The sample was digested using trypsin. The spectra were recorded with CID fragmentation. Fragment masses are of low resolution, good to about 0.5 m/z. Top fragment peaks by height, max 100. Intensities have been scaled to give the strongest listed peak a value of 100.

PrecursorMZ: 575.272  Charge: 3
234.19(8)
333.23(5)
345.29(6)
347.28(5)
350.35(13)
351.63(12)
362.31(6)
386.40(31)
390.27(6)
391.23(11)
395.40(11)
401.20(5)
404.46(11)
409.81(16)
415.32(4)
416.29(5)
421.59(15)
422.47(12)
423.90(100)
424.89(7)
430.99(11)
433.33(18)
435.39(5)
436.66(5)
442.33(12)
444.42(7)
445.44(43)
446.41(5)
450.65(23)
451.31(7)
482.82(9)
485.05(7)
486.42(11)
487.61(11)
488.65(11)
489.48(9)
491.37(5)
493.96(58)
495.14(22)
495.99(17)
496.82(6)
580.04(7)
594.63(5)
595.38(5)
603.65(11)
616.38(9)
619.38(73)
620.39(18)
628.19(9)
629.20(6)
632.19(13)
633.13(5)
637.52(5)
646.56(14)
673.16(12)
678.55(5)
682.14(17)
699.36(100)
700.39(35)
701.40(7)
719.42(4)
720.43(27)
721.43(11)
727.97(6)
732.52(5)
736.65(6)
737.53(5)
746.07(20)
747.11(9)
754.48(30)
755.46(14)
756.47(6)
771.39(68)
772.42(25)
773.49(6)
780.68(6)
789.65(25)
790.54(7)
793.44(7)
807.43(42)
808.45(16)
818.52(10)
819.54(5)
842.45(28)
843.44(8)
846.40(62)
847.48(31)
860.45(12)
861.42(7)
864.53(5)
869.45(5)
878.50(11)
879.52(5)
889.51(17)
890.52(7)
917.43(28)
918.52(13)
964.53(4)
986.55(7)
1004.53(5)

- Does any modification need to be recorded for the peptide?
  No, nothing to report.

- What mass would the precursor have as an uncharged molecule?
  1722.794 Da, i.e. (m/z − 1.00728) × 3.

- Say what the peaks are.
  {"234.19": "y2", "333.23": "b3-H2O", "350.35": "b7^2+", "362.31": "y3", "404.46": "y8^2+", "416.29": "y4-NH3", "423.90": "b8^2+", "433.33": "y4", "493.96": "b10-H2O^2+", "619.38": "y6", "620.39": "y6 M+1", "646.56": "b13^2+", "682.14": "b14^2+", "699.36": "b7", "700.39": "b7 M+1", "720.43": "y7", "721.43": "y7 M+1", "746.07": "b15^2+", "789.65": "b16^2+", "807.43": "y8", "808.45": "y8 M+1", "846.40": "b8", "847.48": "b8 M+1", "878.50": "y9", "879.52": "y9 M+1", "917.43": "b9", "918.52": "b9 M+1", "1004.53": "b10"}

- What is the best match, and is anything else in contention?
  1. HNVAGGYFASTADAQSK	99%